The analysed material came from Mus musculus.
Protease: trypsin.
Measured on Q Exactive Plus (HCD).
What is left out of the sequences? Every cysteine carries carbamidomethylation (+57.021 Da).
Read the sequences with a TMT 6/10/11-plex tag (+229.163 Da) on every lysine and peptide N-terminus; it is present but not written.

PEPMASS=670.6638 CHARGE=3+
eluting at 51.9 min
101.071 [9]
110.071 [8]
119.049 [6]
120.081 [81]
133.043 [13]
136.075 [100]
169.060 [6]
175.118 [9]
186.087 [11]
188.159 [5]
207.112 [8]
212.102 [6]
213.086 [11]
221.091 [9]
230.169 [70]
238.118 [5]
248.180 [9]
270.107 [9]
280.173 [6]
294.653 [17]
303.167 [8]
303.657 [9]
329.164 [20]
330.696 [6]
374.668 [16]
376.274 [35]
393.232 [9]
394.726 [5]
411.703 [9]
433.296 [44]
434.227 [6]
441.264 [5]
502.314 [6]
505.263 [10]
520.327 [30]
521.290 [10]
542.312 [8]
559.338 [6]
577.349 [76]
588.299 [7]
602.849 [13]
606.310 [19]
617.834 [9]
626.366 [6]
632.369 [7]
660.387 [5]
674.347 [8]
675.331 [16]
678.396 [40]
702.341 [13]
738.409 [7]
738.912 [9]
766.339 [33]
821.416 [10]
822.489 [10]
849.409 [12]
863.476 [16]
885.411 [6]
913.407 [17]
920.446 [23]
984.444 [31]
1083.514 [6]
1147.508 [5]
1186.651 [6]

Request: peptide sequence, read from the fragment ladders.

Precursor neutral mass is 2008.970 Da (m/z 670.6638, charge state 3+).

The y ions, taken from the C-terminus, build up from water plus a proton (19.018):
y1 376.274: +357.256 = K(+229.16)
y2 433.296: +57.022 = G
y3 520.327: +87.031 = S
y4 577.349: +57.022 = G
y5 678.396: +101.047 = T
y7 863.476: +185.080 = perhaps A + N, or G + Q (order unknown)
From: last y ion; to: whole peptide (MH+); difference: 1146.50 = an unresolved gap

From a start of one proton (1.007), the b ions read from the N-terminal end:
b2 434.227: +433.220 = perhaps G + M(+15.99), after taking off the terminal +229.16 (order unknown)
b3 505.263: +71.036 = A
b4 606.310: +101.047 = T
b5 766.339: +160.029 = C(+57.02)
b6 913.407: +147.068 = F
b7 984.444: +71.037 = A
b8 1147.508: +163.064 = Y

Partial sequence: <433.220>ATCFAY<185.080>TGSGK.

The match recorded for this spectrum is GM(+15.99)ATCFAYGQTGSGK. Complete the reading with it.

Gap 433.220 -> (+229.16)-GM(+15.99) (433.220)
Gap 185.080 -> GQ (185.080)
Calculated mass 2008.975 Da; observed 2008.970 Da.

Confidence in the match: 99%
Peak identities: 376.274 = y1 +K, 433.296 = y2 +G, 520.327 = y3 +S, 577.349 = y4 +G, 678.396 = y5 +T, 863.476 = y7 +GQ, 434.227 = b2 +GM(+15.99), 505.263 = b3 +A, 606.310 = b4 +T, 766.339 = b5 +C, 913.407 = b6 +F, 984.444 = b7 +A, 1147.508 = b8 +Y, 502.314 = y3-H2O, 559.338 = y4-H2O, 280.173 = y4-H2O²⁺, 660.387 = y5-H2O, 330.696 = y5-H2O²⁺, 394.726 = y6-H2O²⁺, 441.264 = b3-CH4SO, 542.312 = b4-CH4SO, 588.299 = b4-H2O, 702.341 = b5-CH4SO, 849.409 = b6-CH4SO, 920.446 = b7-CH4SO, 1083.514 = b8-CH4SO, 885.411 = a6, 186.087 = internal GQ, 221.091 = internal YG, 101.071 = Q immonium, 120.081 = F immonium, 133.043 = C(cam) immonium, 136.075 = Y immonium, 230.169 = tag ion